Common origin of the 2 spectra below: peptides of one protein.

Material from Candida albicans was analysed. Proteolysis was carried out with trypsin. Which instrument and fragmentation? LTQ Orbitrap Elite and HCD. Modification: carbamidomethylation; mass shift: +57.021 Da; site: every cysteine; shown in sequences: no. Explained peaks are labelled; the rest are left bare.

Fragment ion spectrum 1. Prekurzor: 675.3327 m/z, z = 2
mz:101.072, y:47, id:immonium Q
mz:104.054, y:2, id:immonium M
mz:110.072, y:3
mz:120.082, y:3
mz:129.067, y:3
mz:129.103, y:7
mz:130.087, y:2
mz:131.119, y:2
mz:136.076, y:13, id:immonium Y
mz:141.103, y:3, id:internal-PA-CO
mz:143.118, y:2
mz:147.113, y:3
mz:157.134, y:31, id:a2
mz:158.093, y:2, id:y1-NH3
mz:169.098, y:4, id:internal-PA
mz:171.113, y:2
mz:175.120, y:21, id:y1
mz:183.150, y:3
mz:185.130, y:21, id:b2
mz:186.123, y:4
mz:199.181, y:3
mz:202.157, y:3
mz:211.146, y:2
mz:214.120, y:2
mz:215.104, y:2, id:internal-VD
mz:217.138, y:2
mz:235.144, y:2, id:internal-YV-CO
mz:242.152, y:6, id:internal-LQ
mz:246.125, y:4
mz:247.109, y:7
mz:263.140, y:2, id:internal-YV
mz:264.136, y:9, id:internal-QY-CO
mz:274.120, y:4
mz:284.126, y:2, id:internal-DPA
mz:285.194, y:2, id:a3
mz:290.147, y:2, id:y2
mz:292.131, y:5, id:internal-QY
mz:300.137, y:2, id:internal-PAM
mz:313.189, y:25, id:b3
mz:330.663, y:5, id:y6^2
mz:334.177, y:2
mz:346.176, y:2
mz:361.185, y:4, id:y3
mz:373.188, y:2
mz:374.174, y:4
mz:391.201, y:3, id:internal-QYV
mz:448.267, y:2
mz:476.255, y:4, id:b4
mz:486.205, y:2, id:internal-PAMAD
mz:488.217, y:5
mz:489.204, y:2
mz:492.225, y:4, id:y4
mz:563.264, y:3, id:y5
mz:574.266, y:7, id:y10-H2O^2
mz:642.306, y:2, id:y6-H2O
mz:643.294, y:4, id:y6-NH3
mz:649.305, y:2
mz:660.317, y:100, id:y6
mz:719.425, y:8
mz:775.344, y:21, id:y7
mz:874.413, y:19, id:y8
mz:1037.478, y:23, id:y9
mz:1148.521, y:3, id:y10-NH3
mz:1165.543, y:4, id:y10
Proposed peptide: ALQYVDPAMADR, 0.99

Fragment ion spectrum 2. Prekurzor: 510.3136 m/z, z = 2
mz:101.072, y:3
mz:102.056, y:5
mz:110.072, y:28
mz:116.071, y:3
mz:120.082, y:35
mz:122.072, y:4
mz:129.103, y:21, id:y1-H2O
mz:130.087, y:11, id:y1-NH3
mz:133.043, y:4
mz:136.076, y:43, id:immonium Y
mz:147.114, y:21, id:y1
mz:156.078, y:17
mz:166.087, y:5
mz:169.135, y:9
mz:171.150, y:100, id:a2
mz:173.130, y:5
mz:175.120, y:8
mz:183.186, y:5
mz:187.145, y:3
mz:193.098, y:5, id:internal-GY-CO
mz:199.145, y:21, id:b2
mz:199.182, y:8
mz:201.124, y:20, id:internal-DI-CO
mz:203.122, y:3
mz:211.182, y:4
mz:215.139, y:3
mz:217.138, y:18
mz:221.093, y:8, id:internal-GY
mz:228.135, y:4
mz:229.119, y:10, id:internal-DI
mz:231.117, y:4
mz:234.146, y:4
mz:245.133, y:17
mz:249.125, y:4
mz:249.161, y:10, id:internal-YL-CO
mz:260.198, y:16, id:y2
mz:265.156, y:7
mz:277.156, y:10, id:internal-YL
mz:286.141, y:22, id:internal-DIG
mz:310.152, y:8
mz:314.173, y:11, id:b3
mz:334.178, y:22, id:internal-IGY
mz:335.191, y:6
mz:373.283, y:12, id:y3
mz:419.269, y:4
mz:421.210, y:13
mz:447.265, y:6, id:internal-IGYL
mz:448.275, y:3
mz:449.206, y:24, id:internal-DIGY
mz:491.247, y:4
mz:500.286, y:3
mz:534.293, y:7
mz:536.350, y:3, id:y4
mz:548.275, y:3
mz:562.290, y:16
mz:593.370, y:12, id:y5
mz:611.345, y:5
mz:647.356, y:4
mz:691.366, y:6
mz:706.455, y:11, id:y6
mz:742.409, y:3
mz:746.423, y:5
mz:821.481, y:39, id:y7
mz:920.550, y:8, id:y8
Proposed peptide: VVDIGYLIK, 0.99

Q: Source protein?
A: Kynurenine 3-monooxygenase (BNA4, Q5A7M3).

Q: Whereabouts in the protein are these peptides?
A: ALQYVDPAMADR (66-77), VVDIGYLIK (377-385).

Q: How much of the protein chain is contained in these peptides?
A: Of 456 residues, they cover 21 (5%).